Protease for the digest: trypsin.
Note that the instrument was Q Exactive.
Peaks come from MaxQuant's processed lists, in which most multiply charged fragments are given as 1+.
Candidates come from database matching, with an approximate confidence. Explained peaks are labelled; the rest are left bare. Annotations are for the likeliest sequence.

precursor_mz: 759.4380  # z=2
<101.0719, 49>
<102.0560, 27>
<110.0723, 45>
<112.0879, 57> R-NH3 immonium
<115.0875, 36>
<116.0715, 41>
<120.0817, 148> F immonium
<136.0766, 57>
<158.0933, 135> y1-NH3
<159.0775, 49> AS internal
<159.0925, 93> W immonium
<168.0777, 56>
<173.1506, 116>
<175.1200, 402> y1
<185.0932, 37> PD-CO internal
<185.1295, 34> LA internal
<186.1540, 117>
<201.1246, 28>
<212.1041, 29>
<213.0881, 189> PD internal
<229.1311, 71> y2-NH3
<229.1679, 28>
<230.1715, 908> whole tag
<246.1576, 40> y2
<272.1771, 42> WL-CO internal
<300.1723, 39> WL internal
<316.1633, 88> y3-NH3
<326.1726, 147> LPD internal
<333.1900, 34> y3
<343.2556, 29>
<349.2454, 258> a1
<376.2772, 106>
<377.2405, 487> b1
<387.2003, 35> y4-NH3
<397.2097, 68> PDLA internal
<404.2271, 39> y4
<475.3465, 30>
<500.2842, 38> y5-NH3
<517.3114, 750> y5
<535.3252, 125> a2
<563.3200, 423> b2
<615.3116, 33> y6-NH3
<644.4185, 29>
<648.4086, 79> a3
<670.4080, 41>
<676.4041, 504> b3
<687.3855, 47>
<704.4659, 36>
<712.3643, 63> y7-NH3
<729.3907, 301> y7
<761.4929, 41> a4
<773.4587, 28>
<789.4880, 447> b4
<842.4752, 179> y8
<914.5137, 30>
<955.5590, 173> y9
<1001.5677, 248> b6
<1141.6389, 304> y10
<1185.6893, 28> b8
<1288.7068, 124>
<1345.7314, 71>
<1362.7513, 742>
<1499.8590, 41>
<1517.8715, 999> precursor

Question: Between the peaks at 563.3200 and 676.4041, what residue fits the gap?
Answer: The spacing comes out at 113.0841. That corresponds to leucine or isoleucine (L/I), residue mass 113.0841.

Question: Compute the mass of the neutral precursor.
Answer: Applying (m/z − 1.00728) × 2 yields 1516.861 Da.

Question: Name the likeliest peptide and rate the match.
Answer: [TMT6plex]-FWLLPDLASAR 0.99

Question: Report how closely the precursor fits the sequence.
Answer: The error is +0.6 ppm relative to the theoretical m/z of 759.4375.

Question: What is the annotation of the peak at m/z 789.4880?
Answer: The peak at m/z 789.4880 is b4: the first 4 residues (FWLL), charge 1+.

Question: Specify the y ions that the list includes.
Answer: y1, y2, y3, y4, y5, y7, y8, y9 and y10.